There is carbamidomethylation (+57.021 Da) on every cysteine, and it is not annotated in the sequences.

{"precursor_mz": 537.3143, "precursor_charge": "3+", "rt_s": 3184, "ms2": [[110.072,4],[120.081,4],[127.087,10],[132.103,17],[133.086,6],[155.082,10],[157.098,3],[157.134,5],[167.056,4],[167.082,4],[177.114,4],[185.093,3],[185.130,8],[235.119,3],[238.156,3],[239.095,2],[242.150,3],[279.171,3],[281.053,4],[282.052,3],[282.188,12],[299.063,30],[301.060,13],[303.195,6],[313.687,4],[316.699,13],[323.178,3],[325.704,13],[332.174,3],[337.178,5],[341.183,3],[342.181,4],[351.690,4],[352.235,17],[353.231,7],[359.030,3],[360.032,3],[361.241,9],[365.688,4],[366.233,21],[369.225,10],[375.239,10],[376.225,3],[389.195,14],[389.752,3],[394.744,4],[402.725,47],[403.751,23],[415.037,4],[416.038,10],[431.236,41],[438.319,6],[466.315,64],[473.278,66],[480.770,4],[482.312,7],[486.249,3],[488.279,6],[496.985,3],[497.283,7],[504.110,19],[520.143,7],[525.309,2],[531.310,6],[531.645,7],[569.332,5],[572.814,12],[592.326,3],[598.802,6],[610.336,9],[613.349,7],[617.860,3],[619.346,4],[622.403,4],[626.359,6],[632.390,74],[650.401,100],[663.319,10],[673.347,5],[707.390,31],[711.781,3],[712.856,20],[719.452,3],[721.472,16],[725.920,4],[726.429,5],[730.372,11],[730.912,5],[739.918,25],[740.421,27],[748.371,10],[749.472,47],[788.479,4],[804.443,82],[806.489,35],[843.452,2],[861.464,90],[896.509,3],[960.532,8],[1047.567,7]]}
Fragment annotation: H immonium at 110.072, F immonium at 120.081, internal GP-CO at 127.087, y(1) at 132.103, internal GP at 155.082, internal VG at 157.098, internal PS-H2O at 167.082, internal PS at 185.093, internal PH at 235.119, y(2) at 279.171, b(5)^2 at 282.188, b(6)-H2O^2 at 316.699, b(6)^2 at 325.704, internal PPH at 332.174, internal PSVG at 341.183, internal PPF at 342.181, b(3) at 353.231, b(7)-H2O^2 at 366.233, b(7)^2 at 375.239, y(3) at 376.225, internal GPPH at 389.195, b(8)-H2O^2 at 394.744, y(7)^2 at 402.725, b(8)^2 at 403.751, y(8)^2 at 431.236, a(4) at 438.319, b(4) at 466.315, y(4) at 473.278, y(9)^2 at 480.770, p-H2O^3 at 531.310, p-H2O^3 13C at 531.645, b(11)^2 at 569.332, y(11)^2 at 572.814, y(5) at 610.336, b(12)^2 at 617.860, a(6) at 622.403, b(6)-H2O at 632.390, b(6) at 650.401, internal PPHPPF at 673.347, y(6) at 707.390, a(7) at 721.472, b(14)-H2O^2 at 730.912, b(14)^2 at 739.918, b(14)^2 13C at 740.421, b(7) at 749.472, b(8)-H2O at 788.479, y(7) at 804.443, b(8) at 806.489, y(8) at 861.464, y(9) at 960.532, y(10) at 1047.567
Best match: RPVLPSVGPPHPPFL
How sure: confident
Monoisotopic mass: 1608.9140 Da
Error: +4.4 ppm
Explained intensity: 76%
From protein: Coiled-coil domain-containing protein 120 (CCDC120, Q96HB5)
Observed mass: 1608.921 Da
Residues the ladder does not order: R1-V3

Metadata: The sample comes from Homo sapiens. Fragmented by HCD.